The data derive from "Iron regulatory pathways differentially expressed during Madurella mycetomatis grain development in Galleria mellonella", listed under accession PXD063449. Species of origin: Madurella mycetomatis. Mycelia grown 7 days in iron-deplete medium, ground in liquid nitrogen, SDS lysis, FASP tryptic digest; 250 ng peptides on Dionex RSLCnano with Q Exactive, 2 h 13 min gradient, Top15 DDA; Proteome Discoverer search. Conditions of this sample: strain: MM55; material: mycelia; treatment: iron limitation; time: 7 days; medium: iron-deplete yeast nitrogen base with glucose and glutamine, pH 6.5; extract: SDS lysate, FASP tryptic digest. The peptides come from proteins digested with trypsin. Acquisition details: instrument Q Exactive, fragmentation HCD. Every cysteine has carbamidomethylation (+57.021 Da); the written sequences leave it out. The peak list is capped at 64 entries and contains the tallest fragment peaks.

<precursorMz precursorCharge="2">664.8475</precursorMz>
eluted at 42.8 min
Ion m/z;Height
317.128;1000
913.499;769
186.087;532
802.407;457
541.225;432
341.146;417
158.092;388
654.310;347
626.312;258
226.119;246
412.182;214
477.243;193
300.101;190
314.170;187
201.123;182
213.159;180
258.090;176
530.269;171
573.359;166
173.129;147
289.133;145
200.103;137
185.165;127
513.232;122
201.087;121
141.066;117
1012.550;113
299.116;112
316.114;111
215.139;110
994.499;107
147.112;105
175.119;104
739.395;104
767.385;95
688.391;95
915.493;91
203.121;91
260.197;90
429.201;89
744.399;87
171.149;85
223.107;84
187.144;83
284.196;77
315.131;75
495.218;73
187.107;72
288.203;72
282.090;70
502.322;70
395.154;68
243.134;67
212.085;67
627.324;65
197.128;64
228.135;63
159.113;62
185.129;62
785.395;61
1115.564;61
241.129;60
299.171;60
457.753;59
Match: NAMVPQDAELLK
Confidence: very strong
PTMs: none | Chemical formula: C57H97N15O19S | Monoisotopic mass: 1327.6806 Da | Error: -0.1 ppm | Intensity explained: 53% | Cleavages seen: 8 of 11 | Organism: Madurella mycetomatis | Precursor neutral mass: 1327.680 Da | Stretches of unproven order: N1-A2, P5-Q6, E9-L10
Fragment assignments:
147.112: y1
158.092: a2
186.087: b2
260.197: y2
289.133: a3
299.116: b3-H2O
300.101: b3-NH3
314.170: int AEL
315.131: int QDA
316.114: int DAE
317.128: b3
341.146: int PQD
412.182: int PQDA
429.201: int DAEL
502.322: y4
541.225: int PQDAE
573.359: y5
654.310: int PQDAEL
688.391: y6
913.499: y8